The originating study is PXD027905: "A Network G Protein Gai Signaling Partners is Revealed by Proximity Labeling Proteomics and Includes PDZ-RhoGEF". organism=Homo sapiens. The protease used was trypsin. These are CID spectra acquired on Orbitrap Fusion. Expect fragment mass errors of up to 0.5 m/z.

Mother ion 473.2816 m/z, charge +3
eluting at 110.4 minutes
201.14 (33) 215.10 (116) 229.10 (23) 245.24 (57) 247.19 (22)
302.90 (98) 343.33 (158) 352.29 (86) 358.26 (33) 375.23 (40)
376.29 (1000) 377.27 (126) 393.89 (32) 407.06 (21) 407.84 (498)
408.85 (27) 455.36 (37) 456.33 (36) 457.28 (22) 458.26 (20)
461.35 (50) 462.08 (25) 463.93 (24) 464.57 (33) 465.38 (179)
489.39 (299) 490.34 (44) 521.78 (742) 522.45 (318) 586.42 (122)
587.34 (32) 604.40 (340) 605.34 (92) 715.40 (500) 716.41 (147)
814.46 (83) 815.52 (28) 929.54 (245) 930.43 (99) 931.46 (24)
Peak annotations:
m/z 245.24: y2(2+)
m/z 302.90: y3(2+)
m/z 343.33: b1
m/z 352.29: y4(2+)
m/z 376.29: y1
m/z 377.27: y1+i
m/z 407.84: b6(2+)
m/z 465.38: b7(2+)
m/z 489.39: y2
m/z 490.34: y2+i
m/z 521.78: b8(2+)
m/z 586.42: b4 or y3-H2O
m/z 604.40: y3
m/z 605.34: y3+i
m/z 715.40: b5
m/z 716.41: b5+i
m/z 814.46: b6
m/z 929.54: b7
m/z 930.43: b7+i
Best candidate: [+229.1629]-LEGGEVDLK[+229.1629]
Confidence: 0.99
Also possible: none in contention
Mods: a TMT 6/10/11-plex tag on the N-terminus and a TMT 6/10/11-plex tag on K9
Molecular formula: C57[13C]8H110N12[15N]2O20
Error: -0.0 ppm
Share of listed intensity explained: 83%
Bond coverage: 5 of 8
Source protein: Neuroblast differentiation-associated protein AHNAK (AHNAK, Q09666)
Protein positions: 4937-4945
Protein's organism: Homo sapiens
Neutral mass: 1416.823 Da